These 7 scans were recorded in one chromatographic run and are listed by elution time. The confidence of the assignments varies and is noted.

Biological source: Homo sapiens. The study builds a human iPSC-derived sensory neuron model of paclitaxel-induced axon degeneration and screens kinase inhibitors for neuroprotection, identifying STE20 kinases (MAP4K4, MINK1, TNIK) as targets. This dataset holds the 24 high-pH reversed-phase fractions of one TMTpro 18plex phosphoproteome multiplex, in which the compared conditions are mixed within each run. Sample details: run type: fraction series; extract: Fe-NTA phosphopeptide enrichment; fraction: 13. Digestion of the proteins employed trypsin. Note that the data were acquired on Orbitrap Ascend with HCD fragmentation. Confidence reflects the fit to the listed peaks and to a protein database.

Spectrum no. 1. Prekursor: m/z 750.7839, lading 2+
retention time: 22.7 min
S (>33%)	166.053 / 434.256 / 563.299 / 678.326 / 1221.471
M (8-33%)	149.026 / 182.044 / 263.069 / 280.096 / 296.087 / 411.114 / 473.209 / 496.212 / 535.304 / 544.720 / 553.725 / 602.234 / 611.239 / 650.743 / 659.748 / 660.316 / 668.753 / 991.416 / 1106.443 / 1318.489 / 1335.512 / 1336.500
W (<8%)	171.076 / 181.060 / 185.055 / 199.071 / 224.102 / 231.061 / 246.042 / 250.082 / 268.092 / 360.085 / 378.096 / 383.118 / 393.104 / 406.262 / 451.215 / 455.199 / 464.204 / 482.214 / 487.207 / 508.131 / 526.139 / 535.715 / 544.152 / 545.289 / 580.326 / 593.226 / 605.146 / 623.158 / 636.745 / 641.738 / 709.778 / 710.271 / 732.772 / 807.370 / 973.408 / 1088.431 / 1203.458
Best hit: (tmtpro)-EEDES(-h2o)DDDNM(ox)
Confidence: 80%
Other contenders: (tmtpro)-EEDESD(-h2o)DDNM(ox) [5%]
Localization is not certain.
Protein: Proteasome subunit alpha type-3 (PSMA3, P25788)
Position in protein: 246-255
Organism: Homo sapiens
Measured neutral mass: 1499.553 Da
Fragment assignments (top candidate):
b3	678.326
b2	563.299
b1	434.256
y1	166.053
b8	1221.471
b7	1106.443
b6	991.416
b9	1335.512
y2-NH3	263.069
y2	280.096
b3-H2O	660.316
a2	535.304
b9-NH3	1318.489
b6-H2O	973.408
b8-H2O	1203.458
y3-NH3	378.096
b7-H2O	1088.431
b4	807.370
int(ES(-h2o))	199.071
int(S(-h2o)D)	185.055
b2-H2O	545.289
a1	406.262
int(ES(-h2o)-CO)	171.076
int(ES(-h2o)-H2O)	181.060
int(DD)	231.061

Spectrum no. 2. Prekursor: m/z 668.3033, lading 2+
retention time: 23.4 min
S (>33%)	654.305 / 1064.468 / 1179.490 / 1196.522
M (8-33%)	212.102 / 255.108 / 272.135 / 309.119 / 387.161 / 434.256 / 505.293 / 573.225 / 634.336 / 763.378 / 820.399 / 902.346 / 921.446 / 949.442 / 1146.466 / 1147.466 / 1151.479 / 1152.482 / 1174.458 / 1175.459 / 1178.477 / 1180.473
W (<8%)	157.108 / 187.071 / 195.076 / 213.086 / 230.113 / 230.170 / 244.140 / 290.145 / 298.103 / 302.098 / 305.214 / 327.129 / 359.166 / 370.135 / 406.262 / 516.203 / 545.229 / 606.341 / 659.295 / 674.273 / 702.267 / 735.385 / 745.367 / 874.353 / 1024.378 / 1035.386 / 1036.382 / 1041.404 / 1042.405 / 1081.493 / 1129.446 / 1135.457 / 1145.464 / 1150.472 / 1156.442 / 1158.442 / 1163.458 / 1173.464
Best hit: not identified
Measured neutral mass: 1334.592 Da

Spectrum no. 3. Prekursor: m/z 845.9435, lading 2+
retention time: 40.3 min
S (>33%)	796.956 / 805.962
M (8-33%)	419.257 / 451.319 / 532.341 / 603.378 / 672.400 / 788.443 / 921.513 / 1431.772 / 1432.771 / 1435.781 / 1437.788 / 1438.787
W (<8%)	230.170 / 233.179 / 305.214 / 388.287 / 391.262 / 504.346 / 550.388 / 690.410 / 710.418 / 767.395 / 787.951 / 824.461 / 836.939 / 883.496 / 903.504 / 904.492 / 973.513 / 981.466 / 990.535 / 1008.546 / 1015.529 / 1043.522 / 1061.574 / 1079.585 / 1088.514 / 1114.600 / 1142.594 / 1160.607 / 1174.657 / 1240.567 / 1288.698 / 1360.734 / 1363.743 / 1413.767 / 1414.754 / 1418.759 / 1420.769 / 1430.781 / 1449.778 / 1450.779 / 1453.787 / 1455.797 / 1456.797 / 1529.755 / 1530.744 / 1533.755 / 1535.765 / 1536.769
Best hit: (tmtpro)-NLAS(ph)PNC(cam)VK(tmtpro)
Confidence: 99%
Precursor mass error: -2.7 ppm
Protein: E3 ubiquitin-protein ligase Praja-1 (PJA1, Q8NG27)
Position in protein: 262-270
Organism: Homo sapiens
Measured neutral mass: 1689.872 Da
Fragment assignments:
precursor-H3PO4^2	796.956
y5	921.513
b4-H3PO4	672.400
y1	451.319
b1	419.257
b3	603.378
b2	532.341
y7-H3PO4	1061.574
y6-H3PO4	990.535
y3	710.418
b8-H3PO4	1142.594
y2	550.388
cleaved tag	305.214
y8-H3PO4	1174.657
a2	504.346
precursor-H2O^2	836.939
b6-H3PO4	883.496
y4	824.461
b7-H3PO4	1043.522
b8	1240.567
y5-NH3	904.492
a1	391.262
y6	1088.514
b6	981.466

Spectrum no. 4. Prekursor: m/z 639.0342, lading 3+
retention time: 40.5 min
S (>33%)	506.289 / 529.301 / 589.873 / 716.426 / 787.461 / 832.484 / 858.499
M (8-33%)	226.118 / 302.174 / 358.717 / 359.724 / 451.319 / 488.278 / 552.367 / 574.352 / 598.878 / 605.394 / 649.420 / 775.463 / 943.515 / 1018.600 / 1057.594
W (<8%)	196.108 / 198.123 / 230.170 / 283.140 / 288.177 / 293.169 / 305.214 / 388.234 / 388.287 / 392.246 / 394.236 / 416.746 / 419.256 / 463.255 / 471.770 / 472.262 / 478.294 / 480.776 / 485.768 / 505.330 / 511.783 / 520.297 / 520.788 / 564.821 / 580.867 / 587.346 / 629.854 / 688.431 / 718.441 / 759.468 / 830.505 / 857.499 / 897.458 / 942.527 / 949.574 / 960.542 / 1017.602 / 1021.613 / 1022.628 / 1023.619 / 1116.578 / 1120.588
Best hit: (tmtpro)-GGSPLAAPQGGS(-h2o)PTK(tmtpro)
Confidence: 90%
Precursor mass error: -0.6 ppm
Protein: Catenin delta-2 (CTNND2, Q9UQB3)
Position in protein: 265-279
Organism: Homo sapiens
Measured neutral mass: 1914.081 Da
Fragment assignments:
b7	858.499
y8^2	529.301
b6	787.461
y6	832.484
b3	506.289
b5	716.426
y8	1057.594
int(PQ)	226.118
y5	775.463
b3-H2O	488.278
y1	451.319
y3	649.420
y7-NH3	943.515
y4^2	359.724
y2	552.367
a5	688.431
int(PQG)	283.140
cleaved tag	305.214
y7-H2O^2	471.770
y4	718.441
y5^2	388.234
y7	960.542
y8-NH3^2	520.788
a6	759.468
y8-H2O^2	520.297
y7-NH3^2	472.262
int(PQ-CO)	198.123
a7	830.505
y9^2	564.821
b2	419.256
y6^2	416.746
y7^2	480.776
a3	478.294
y7-H2O	942.527

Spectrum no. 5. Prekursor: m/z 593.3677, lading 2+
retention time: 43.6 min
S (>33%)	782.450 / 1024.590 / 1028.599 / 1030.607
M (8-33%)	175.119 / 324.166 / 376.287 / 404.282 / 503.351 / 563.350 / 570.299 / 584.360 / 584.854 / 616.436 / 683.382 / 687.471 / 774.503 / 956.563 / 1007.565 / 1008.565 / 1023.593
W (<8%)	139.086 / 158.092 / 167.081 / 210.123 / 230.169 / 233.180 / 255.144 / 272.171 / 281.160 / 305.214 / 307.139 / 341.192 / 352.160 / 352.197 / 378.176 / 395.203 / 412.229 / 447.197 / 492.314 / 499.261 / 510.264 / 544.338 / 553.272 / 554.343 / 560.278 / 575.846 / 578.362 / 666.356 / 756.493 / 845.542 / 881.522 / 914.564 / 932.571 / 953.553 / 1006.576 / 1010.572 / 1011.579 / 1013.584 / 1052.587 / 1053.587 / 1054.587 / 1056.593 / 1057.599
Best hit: (tmtpro)-VVLASAS(-h2o)PR
Confidence: 90%
Precursor mass error: +0.5 ppm
Protein: Probable bifunctional dTTP/UTP pyrophosphatase/methyltransferase protein (ASMTL, O95671)
Position in protein: 15-23
Organism: Homo sapiens
Measured neutral mass: 1184.721 Da
Fragment assignments:
y8	782.450
b1	404.282
b4	687.471
b2	503.351
y1	175.119
y7	683.382
y3-NH3	324.166
b3	616.436
b5	774.503
a1	376.287
precursor-NH3^2	584.854
y6	570.299
precursor-H2O^2	584.360
y4-NH3	395.203
cleaved tag	305.214
y4	412.229
y2	272.171
b5-H2O	756.493
y5	499.261
y6-NH3	553.272
b6	845.542
y3	341.192
y1-NH3	158.092
y2-NH3	255.144
b7	914.564
y7-NH3	666.356

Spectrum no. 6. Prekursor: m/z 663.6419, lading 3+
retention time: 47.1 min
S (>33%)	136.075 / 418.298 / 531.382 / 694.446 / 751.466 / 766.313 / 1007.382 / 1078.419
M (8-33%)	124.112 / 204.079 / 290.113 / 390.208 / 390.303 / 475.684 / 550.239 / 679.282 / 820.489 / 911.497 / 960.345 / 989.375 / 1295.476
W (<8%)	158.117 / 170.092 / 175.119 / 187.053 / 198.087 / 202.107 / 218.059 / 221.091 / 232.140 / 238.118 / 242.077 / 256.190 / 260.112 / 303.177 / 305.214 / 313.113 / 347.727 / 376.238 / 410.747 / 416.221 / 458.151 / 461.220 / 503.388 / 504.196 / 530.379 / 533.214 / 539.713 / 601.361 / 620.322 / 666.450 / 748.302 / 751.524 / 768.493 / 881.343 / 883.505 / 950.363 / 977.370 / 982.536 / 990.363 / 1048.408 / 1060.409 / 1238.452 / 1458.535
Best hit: (tmtpro)-LLYGC(cam)AGS(-h2o)DSEC(cam)SAGR
Confidence: 90%
Precursor mass error: -0.7 ppm
Protein: Dapper homolog 3 (DACT3, Q96B18)
Position in protein: 513-528
Organism: Homo sapiens
Measured neutral mass: 1987.904 Da
Fragment assignments:
b2	531.382
y10	1007.382
Imm-Y	136.075
y11	1078.419
y7	766.313
b1	418.298
b4	751.466
b3	694.446
y5	550.239
b5	911.497
y6	679.282
y4	390.208
y13	1295.476
y9^2	475.684
a1	390.303
y10-H2O	989.375
y10^2	504.196
y2	232.140
b6	982.536
a3	666.450
y12	1238.452
y1	175.119
a5	883.505
int(GS(-h2o)D)	242.077
y11-H2O	1060.409
y3	303.177
cleaved tag	305.214
a2	503.388
y10-NH3	990.363
int(YG)	221.091
int(AGS(-h2o))	198.087
int(GC(cam))	218.059
y7-H2O	748.302
y11^2	539.713
y5-NH3	533.214
y8	881.343
int(AGS(-h2o)D)	313.113
y14	1458.535
y9	950.363

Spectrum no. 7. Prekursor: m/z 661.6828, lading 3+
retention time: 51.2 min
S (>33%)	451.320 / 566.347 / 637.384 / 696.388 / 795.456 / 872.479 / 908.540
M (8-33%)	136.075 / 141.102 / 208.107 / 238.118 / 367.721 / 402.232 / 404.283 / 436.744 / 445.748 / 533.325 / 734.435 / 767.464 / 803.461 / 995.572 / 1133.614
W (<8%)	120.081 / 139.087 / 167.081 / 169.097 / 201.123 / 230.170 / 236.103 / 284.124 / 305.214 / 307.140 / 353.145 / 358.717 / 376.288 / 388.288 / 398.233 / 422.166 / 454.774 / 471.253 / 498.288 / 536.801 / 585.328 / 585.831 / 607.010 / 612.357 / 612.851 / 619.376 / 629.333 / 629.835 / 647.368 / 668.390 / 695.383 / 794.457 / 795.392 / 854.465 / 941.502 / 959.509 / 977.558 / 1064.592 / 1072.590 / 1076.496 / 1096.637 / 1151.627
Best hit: (tmtpro)-VEYVLSSS(ph)PADK(tmtpro)
Confidence: 98%
Precursor mass error: +0.4 ppm
Protein: Pumilio homolog 2 (PUM2, Q8TB72)
Position in protein: 95-106
Organism: Homo sapiens
Measured neutral mass: 1982.027 Da
Fragment assignments:
b4	795.456
b3	696.388
y2	566.347
b5	908.540
y3	637.384
y1	451.320
y4	734.435
b2	533.325
b6	995.572
y5-H3PO4^2	402.232
y4^2	367.721
Imm-Y	136.075
y5-H3PO4	803.461
b1	404.283
y6-H3PO4^2	445.748
a4	767.464
int(PA-CO)	141.102
b8-H3PO4	1151.627
cleaved tag	305.214
b6-H2O	977.558
a3	668.390
int(PA)	169.097
b7-H2O	1064.592
int(LS)	201.123
int(PAD)	284.124
a1	376.288
y3-H2O	619.376
y4-H2O^2	358.717